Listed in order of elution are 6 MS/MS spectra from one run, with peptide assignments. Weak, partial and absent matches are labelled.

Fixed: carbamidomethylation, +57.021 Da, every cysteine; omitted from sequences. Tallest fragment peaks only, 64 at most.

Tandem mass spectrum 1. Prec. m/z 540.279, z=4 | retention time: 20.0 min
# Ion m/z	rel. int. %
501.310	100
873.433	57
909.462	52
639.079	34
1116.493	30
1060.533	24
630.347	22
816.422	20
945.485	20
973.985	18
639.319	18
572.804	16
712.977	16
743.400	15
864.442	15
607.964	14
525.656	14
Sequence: VIEADSNIEKNDSLEPEKK [low, 60%]
Identified fragments:
| m/z | ion |
|---|---|
| 501.31 | y4 |
| 630.35 | y5 |
| 864.44 | y15-H2O^2 |
| 873.43 | y15^2 |
| 945.49 | y8 |

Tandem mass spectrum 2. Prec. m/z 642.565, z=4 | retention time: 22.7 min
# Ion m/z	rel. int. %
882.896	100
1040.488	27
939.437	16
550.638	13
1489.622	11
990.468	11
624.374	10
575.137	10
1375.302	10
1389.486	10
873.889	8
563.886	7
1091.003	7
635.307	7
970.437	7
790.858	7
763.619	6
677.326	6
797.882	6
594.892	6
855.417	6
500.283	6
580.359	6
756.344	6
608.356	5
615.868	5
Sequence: ATITTTTLPSHDETKTESTEFEK [high, 90%]
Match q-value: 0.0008
Stretches of unproven order: A1-T4, P9-S10, H11-K15, T16-K23
Identified fragments:
| m/z | ion |
|---|---|
| 635.31 | y5-H2O |
| 790.86 | y13^2 |
| 873.89 | y15-H2O^2 |
| 882.90 | y15^2 |
| 939.44 | y16^2 |
| 970.44 | y8 |
| 1040.49 | y18^2 |
| 1091.00 | y19^2 |

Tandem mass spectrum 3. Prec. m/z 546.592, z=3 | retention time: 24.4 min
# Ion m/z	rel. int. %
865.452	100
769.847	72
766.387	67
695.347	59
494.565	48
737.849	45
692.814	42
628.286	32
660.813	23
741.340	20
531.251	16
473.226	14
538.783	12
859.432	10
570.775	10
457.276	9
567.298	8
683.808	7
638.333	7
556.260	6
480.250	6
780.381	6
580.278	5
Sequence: VGPEDVDRVDM[+15.9949]AYR [high, 90%]
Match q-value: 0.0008
Stretches of unproven order: V6-D10, M11-R14
Identified fragments:
| m/z | ion |
|---|---|
| 556.26 | y4 |
| 570.78 | y9^2 |
| 628.29 | y10^2 |
| 660.81 | y11-CH4SO^2 |
| 683.81 | y11-H2O^2 |
| 692.81 | y11^2 |
| 737.85 | y13-CH4SO^2 |
| 741.34 | y12^2 |
| 769.85 | y13^2 |

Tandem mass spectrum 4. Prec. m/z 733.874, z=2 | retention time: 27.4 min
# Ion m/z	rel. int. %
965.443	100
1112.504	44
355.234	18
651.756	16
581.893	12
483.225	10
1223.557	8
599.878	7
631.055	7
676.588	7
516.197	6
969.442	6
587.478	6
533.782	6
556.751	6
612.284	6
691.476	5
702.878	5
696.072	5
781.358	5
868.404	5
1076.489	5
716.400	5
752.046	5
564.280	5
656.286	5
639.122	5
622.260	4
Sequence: LLQFPSSDETTTK [high, 90%]
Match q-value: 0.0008
Stretches of unproven order: L1-Q3, P5-S6, S7-K13
Identified fragments:
| m/z | ion |
|---|---|
| 355.23 | b3 |
| 483.23 | y9^2 |
| 516.20 | int(PSSDE) |
| 781.36 | y7 |
| 965.44 | y9 |
| 1112.50 | y10 |

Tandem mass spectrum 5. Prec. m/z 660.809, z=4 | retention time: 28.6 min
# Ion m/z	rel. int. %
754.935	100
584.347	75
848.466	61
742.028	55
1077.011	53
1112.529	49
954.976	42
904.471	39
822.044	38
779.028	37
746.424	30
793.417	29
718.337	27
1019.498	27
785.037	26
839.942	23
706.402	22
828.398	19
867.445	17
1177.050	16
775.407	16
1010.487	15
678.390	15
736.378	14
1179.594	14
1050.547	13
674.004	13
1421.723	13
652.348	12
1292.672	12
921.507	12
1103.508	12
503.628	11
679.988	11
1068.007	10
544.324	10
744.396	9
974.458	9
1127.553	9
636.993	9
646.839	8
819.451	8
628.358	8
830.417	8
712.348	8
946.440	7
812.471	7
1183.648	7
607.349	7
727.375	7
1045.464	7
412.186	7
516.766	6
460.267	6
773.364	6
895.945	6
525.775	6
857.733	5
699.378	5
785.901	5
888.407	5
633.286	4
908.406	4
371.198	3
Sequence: ASEEADETEEKELEEKDAFAELK [very high, 99%]
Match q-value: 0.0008
Stretches of unproven order: A1-E3, T8-E9, F19-K23
Identified fragments:
| m/z | ion |
|---|---|
| 516.77 | y9-H2O^2 |
| 525.78 | y9^2 |
| 607.35 | y5 |
| 636.99 | y16^3 |
| 646.84 | y11^2 |
| 678.39 | y6 |
| 679.99 | y17^3 |
| 718.34 | y18^3 |
| 742.03 | y19^3 |
| 775.41 | y13^2 |
| 785.04 | y20^3 |
| 793.42 | y7 |
| 839.94 | y14^2 |
| 895.95 | y15-NH3^2 |
| 904.47 | y8-NH3 |
| 921.51 | y8 |
| 954.98 | y16^2 |
| 1010.49 | y17-H2O^2 |
| 1019.50 | y17^2 |
| 1050.55 | y9 |
| 1068.01 | y18-H2O^2 |
| 1077.01 | y18^2 |
| 1103.51 | y19-H2O^2 |
| 1112.53 | y19^2 |
| 1177.05 | y20^2 |
| 1179.59 | y10 |
| 1292.67 | y11 |
| 1421.72 | y12 |

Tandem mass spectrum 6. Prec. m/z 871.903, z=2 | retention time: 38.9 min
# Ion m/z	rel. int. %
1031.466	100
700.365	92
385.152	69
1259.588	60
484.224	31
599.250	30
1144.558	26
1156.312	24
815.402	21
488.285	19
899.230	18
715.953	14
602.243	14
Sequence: [-17.0265]-QCLVDLSEDPDVDVR [very high, 99%]
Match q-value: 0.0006
From protein: Serine/threonine-protein phosphatase 2A 65 kDa regulatory subunit A alpha isoform (PP2AA1, Q38845)
Stretches of unproven order: Q1-L3, S7-D9, P10-D11, V12-R15
Identified fragments:
| m/z | ion |
|---|---|
| 385.15 | b3 |
| 484.22 | b4 |
| 488.29 | y4 |
| 599.25 | b5 |
| 700.37 | y6 |
| 1031.47 | y9 |
| 1144.56 | y10 |
| 1259.59 | y11 |

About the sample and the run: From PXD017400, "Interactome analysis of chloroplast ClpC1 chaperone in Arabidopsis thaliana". The sample was taken from Arabidopsis thaliana. The sample: material: rosette leaf, StrepTactin affinity eluate. Digestion: trypsin. Spectra from Q Exactive.